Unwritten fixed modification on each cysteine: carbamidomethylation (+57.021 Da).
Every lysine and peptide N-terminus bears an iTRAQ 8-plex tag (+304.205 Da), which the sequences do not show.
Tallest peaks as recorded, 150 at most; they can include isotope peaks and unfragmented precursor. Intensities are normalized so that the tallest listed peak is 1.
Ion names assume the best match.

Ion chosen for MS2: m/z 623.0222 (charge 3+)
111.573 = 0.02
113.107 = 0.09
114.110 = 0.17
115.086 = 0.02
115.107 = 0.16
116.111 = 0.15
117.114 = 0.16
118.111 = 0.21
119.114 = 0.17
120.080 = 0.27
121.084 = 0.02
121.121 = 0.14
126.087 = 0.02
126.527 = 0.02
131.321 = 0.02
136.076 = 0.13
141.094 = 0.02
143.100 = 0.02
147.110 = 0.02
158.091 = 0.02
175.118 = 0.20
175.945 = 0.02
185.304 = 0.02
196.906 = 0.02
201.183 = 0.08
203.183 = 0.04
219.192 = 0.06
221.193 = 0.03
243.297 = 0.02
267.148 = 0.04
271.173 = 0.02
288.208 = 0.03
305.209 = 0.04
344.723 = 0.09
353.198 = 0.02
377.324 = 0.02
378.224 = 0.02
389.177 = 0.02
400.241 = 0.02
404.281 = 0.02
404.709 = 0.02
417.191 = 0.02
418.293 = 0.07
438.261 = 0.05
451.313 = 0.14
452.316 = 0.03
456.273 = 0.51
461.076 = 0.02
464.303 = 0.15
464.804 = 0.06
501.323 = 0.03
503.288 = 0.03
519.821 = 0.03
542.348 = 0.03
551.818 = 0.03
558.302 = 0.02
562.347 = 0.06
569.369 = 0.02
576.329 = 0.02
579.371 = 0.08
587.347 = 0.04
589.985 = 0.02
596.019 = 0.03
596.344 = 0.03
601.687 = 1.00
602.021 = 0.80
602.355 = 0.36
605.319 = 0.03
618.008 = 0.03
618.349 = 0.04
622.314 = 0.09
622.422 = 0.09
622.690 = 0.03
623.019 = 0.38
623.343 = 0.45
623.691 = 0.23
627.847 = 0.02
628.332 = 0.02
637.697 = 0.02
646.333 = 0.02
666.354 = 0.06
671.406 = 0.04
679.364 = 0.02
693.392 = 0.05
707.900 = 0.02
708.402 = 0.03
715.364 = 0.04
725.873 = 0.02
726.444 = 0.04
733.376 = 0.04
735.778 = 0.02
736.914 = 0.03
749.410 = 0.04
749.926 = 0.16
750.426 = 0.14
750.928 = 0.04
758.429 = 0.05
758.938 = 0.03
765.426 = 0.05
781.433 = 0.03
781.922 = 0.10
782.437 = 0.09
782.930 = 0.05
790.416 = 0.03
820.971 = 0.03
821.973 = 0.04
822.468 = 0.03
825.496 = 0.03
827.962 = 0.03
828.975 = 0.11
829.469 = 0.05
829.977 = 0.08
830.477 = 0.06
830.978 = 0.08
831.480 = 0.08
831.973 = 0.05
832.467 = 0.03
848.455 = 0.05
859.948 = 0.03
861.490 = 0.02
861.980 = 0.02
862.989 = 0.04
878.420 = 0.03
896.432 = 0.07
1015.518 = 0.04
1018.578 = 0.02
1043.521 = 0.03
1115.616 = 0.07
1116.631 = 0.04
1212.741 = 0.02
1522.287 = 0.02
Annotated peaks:
y1: 175.118
y2: 288.208
y5: 503.288
y6: 666.354
y7: 765.426
b1: 418.293
b3^2+: 344.723
b7^2+: 551.818
b12^2+: 790.416
y1-NH3: 158.091
y2-NH3: 271.173
y8-CH4SO: 848.455
y11-CH4SO: 1115.616
b3-NH3: 671.406
b5-NH3: 825.496
b12-H2O^2+: 781.433
b12-NH3^2+: 781.922
p-CH4SO^3+: 601.687
p^3+: 623.019
Imm-Y: 136.076
cleaved tag: 305.209
reporter: 113.107
reporter: 114.110
reporter: 115.107
reporter: 116.111
reporter: 117.114
reporter: 118.111
reporter: 119.114
reporter: 121.121
p-CH4SO^3+ isotope: 602.021
p-CH4SO^3+ 2nd isotope: 602.355
Best hit: LNRPGIM(+15.99)VYGGTIR (prob. 99%)
Mods: oxidation on M7
Error: -0.3 ppm
Bonds covered: 7 of 13
Organism: Phaeodactylum tricornutum

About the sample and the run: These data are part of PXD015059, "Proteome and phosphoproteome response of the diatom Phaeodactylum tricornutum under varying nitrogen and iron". Sampled organism(s): Phaeodactylum tricornutum. Trypsin digestion, iTRAQ 8-plex labelling, fractionation, IMAC phosphopeptide enrichment for phospho runs, LC-MS/MS on LTQ Orbitrap Velos or Velos Pro. The sample: material: cells. Proteins were subjected to digestion with trypsin. Run on LTQ Orbitrap Velos.